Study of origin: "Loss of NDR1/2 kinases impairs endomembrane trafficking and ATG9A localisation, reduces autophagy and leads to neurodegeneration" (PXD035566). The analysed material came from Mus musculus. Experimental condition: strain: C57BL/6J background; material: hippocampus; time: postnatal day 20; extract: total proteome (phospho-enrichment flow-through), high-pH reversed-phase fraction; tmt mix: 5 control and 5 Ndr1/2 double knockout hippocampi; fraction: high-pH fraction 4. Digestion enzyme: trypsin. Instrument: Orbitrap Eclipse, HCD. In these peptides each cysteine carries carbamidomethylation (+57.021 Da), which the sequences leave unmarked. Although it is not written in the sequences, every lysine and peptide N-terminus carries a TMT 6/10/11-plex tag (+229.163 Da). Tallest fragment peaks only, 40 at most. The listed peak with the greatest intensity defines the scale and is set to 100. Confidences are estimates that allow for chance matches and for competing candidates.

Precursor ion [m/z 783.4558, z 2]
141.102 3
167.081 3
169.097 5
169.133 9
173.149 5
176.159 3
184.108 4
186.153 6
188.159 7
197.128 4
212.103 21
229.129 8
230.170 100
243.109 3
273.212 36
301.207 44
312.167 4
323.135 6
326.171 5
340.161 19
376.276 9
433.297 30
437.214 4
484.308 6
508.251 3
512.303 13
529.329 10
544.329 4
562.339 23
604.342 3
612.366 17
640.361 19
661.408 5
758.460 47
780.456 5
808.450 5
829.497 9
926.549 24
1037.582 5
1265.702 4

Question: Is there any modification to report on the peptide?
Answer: No, none to report.

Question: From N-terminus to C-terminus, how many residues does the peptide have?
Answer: It has 11 residues.

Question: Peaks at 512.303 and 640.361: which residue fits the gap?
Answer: Here the gap is 128.058, a match for glutamine (Q) with its residue mass of 128.059.

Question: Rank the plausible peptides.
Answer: APNQPAPVEGK [very strong, 99%]

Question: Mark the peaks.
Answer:
* 141.102 = PA-CO internal
* 169.097 = PA internal
* 169.133 = PV-CO internal
* 184.108 = PN-CO internal
* 197.128 = PV internal
* 212.103 = PN internal
* 230.170 = tag ion
* 243.109 = NQ internal
* 273.212 = a1
* 301.207 = b1
* 326.171 = PVE internal
* 340.161 = PNQ internal
* 376.276 = y1
* 433.297 = y2
* 437.214 = PNQP internal
* 484.308 = a3
* 508.251 = PNQPA internal
* 512.303 = b3
* 544.329 = y3-H2O
* 562.339 = y3
* 612.366 = a4
* 640.361 = b4
* 661.408 = y4
* 758.460 = y5
* 780.456 = a6
* 808.450 = b6
* 829.497 = y6
* 926.549 = y7
* 1037.582 = y8-NH3
* 1265.702 = y10

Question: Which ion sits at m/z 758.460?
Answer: Identity of m/z 758.460: y5 - the last 5 residues (PVEGK), charge 1+.

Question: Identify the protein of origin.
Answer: Reticulon-1 (Rtn1, Q8K0T0), residues 238 to 248.

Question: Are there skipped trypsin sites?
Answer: There are none.